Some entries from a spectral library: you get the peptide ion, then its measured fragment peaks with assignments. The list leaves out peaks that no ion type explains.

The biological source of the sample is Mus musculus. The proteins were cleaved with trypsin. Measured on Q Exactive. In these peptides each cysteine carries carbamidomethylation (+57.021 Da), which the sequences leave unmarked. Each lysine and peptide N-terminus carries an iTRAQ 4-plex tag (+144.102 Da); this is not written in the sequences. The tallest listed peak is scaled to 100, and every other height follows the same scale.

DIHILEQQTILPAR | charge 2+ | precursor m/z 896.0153
110.071	29	Imm-H
145.108	22	cleaved tag
158.092	8	y1-NH3+
175.119	53	y1+
187.144	11	TI-CO internal
215.139	7	TI internal
223.155	32	IH-CO internal
251.150	29	IH internal
260.136	77	b1+
326.182	26	y3-NH3+
343.208	37	y3+
345.224	18	a2+
364.234	11	IHI internal
371.194	6	LEQ internal
373.220	57	b2+
456.291	18	y4+
482.284	63	a3+
510.279	100	b3+
569.377	11	y5+
595.366	9	a4+
623.364	23	b4+
670.426	14	y6+
736.449	7	b5+
798.483	12	y7+
865.495	6	b6+
926.541	32	y8+
1055.588	45	y9+
1150.657	8	y10-H2O+
1151.639	7	y10-NH3+
1168.666	95	y10+
1281.748	55	y11+
1418.812	15	y12+
1419.819	19	y12+ iso1
Estimated confidence: 0.99